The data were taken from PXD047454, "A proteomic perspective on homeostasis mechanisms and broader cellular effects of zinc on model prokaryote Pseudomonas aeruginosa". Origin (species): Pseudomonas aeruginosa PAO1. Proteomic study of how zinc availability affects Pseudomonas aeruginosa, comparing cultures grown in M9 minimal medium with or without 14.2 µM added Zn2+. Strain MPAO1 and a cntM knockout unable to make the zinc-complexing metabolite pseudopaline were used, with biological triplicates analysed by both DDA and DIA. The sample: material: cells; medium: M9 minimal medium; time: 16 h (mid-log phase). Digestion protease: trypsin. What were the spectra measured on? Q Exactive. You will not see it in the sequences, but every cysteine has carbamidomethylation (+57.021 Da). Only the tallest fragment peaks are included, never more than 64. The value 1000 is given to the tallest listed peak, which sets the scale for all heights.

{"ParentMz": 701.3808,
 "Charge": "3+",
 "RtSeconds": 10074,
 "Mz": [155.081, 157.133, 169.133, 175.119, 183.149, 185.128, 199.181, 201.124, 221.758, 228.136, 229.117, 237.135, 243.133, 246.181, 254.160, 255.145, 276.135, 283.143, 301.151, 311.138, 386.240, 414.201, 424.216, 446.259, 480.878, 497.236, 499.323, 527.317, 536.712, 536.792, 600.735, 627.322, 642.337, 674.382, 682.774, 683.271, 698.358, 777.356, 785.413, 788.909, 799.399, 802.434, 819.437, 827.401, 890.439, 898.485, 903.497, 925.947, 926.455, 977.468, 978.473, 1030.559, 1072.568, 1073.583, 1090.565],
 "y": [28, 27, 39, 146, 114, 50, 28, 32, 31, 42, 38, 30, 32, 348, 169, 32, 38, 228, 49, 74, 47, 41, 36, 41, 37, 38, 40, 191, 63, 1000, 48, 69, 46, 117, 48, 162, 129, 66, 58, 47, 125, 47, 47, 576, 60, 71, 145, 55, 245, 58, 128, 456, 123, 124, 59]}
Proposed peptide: KGDLLFQIDPRPFEAEVK
P(correct): 0.90
Chemical formula: C97H152N24O28 | Calculated monoisotopic mass: 2101.1208 Da | Mass error: -0.1 ppm | Explained intensity: 53% | Backbone bonds with an ion: 8 of 17 | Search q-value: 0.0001 | Species: Pseudomonas aeruginosa | Neutral mass: 2101.121 Da | Order not shown by the fragments: K1-D3, I8-D9, P10-R11, P12-E14, A15-E16, V17-K18
Annotated peaks:
* 201.124 = DL-CO internal
* 229.117 = DL internal
* 246.181 = y2
* 254.160 = PR internal
* 276.135 = FQ internal
* 283.143 = b3-H2O
* 301.151 = b3
* 446.259 = y4
* 499.323 = a5
* 527.317 = b5
* 536.792 = y9^2+
* 627.322 = PRPFE internal
* 642.337 = y11-NH3^2+
* 674.382 = b6
* 698.358 = PRPFEA internal
* 785.413 = b7-NH3
* 802.434 = b7
* 819.437 = y7
* 1030.559 = b9
* 1072.568 = y9